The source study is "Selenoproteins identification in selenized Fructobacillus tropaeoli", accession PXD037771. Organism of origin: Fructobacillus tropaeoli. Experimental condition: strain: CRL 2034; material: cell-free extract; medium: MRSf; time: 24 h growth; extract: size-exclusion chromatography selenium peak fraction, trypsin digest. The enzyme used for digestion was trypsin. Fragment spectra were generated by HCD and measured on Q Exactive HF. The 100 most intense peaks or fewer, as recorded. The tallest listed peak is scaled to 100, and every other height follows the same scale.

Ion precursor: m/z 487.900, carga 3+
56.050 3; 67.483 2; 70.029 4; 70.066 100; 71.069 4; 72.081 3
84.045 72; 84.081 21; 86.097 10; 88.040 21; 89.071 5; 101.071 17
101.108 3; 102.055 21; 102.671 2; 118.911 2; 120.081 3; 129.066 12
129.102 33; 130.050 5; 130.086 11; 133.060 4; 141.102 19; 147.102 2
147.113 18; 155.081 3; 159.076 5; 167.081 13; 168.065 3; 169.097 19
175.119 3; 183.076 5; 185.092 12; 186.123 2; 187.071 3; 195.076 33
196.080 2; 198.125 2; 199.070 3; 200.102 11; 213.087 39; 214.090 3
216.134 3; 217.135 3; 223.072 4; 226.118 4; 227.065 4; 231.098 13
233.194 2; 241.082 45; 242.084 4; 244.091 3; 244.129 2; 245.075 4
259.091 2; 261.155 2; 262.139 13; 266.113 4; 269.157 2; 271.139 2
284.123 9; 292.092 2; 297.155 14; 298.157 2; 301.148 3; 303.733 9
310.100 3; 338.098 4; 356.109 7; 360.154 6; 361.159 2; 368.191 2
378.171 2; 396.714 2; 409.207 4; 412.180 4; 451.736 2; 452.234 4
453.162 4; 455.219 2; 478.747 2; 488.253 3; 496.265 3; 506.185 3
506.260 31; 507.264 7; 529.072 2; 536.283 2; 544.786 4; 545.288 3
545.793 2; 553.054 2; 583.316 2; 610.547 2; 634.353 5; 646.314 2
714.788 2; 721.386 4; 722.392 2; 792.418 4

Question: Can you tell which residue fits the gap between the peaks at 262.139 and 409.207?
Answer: They sit 147.068 apart, and that matches phenylalanine (F) (residue mass 147.068).

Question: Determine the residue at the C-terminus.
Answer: Lysine (K)

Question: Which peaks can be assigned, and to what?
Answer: y1 (147.113), y2 (262.139), y3 (409.207), y4 (506.260), y5 (634.353), y6 (721.386), y7 (792.418), y7++ (396.714), y9++ (496.265), y10++ (544.786), b2 (259.091), y1-H2O (129.102), y1-NH3 (130.086), y2-H2O (244.129), y8-H2O++ (451.736), y8-NH3++ (452.234), y10-NH3++ (536.283), b2-H2O (241.082), b3-H2O (356.109), b4-H2O (453.162), a1 (102.055), a2 (231.098), int AQA (271.139), int DPA (284.123), int PAQ (297.155), int PFD (360.154), int PAQA (368.191), int DPAQ (412.180), int PAQASK (583.316), immonium P (70.066), immonium E-H2O (84.045), immonium K-NH3 (84.081), immonium D (88.040), immonium Q (101.071), immonium K (101.108), immonium F (120.081), immonium P iso1 (71.069), b2-H2O iso1 (242.084), int PAQ iso1 (298.157), int PFD iso1 (361.159), y4 iso1 (507.264), y10++ iso1 (545.288), y10++ iso2 (545.793), y6 iso1 (722.392)

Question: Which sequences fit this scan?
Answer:
1. EEDPAQASKPFDK | 99%